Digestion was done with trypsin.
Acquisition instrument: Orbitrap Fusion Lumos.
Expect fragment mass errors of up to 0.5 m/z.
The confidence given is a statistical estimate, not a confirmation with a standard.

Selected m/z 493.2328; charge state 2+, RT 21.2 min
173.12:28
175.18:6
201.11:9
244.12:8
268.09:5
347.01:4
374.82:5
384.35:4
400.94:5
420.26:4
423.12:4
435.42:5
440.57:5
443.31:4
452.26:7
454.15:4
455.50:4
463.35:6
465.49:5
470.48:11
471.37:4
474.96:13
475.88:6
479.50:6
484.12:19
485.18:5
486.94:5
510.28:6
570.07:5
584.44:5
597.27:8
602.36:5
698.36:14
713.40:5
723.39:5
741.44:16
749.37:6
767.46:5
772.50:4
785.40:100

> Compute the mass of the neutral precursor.
Taking the proton mass 1.00728 off the m/z and then multiplying by 2 gives 984.451 Da.

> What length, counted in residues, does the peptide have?
Its length is 9 residues.

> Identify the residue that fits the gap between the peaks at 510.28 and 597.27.
Here the gap is 86.99, a match for serine (S) with its residue mass of 87.03.

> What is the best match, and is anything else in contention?
  TVSTSYGDR (very high, 99%)

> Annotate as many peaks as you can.
y7	785.40
a2	173.12
p-H2O++	484.12
y6	698.36
b2	201.11
y5	597.27
y4	510.28
y1	175.18
y7-H2O	767.46